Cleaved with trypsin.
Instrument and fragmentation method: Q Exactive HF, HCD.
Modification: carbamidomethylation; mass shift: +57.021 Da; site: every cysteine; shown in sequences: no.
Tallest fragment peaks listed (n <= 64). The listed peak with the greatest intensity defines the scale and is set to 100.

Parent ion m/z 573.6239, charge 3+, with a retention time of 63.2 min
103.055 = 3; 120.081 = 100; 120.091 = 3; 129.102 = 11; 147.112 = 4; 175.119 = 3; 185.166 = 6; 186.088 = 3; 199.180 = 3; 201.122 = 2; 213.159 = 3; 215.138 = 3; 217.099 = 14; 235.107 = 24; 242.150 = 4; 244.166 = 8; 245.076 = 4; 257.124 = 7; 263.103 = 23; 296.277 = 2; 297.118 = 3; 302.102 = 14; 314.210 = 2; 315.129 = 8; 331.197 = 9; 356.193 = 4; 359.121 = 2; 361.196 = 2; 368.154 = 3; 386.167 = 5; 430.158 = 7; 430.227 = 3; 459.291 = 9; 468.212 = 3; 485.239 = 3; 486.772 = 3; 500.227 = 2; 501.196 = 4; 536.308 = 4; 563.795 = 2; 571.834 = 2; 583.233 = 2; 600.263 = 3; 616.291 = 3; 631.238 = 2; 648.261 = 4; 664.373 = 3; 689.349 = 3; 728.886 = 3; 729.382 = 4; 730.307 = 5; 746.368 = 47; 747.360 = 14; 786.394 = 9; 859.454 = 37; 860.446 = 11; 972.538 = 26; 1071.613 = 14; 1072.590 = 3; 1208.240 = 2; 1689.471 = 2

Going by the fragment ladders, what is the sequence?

Precursor (3+) at m/z 573.6239: neutral mass 1717.850 Da.

y-ion series, C-terminus onward, starting at 19.018 (water plus a proton):
y1 147.112: +128.094 = K
y2 244.166: +97.054 = P
y3 331.197: +87.031 = S
y4 459.291: +128.094 = K
y6 689.349: +230.058 = tentatively D + D
y7 746.368: +57.019 = G
y8 859.454: +113.086 = L/I
y9 972.538: +113.084 = L/I
y10 1071.613: +99.075 = V
The gap from the last y ion to the whole peptide (MH+) is 647.24, which corresponds to a gap that this step does not resolve

b ions in order from the N-terminus, measured from a proton (1.007):
b2 263.103: +262.096 = a mass that would fit D + F, or M + M
b(n) 648.261: +385.158 = a gap that this step does not resolve

What the steps support is [gap 262.096][gap 385.158]VLLG[gap 230.058]KSPK; they leave the rest open. Read L as L or I.

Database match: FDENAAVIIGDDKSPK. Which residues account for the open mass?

FD weighs 262.095, for the gap of 262.096.
ENAA weighs 385.160, for the gap of 385.158.
DD weighs 230.054, for the gap of 230.058.
The whole peptide comes to 1717.852 Da, against 1717.850 measured.

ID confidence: very strong, 99%
Assignments: Imm-F at 120.081; y(7) at 746.368; y(8) at 859.454; y(9) at 972.538; a(2) at 235.107; b(2) at 263.103; y(10) at 1071.613; y(1)-H2O at 129.102; y(4) at 459.291; y(3) at 331.197; y(15)^2 at 786.394; internal ENA at 315.129; y(2) at 244.166; internal NAA at 257.124; internal DENA at 430.158; internal VI-CO at 185.166; b(7)-NH3 at 730.307; internal ENAA at 386.167; b(6) at 648.261; y(14)^2 isotope at 729.382; y(1) at 147.112; internal AAV at 242.150; y(10)^2 at 536.308; internal NAAV at 356.193; internal DE at 245.076; y(9)^2 at 486.772; internal VI at 213.159; internal NA at 186.088; y(14)^2 at 728.886; internal ENA-H2O at 297.118; y(6) at 689.349; y(8)^2 at 430.227; y(13)^2 at 664.373; internal DEN at 359.121; b(6)-NH3 at 631.238; y(11)^2 at 571.834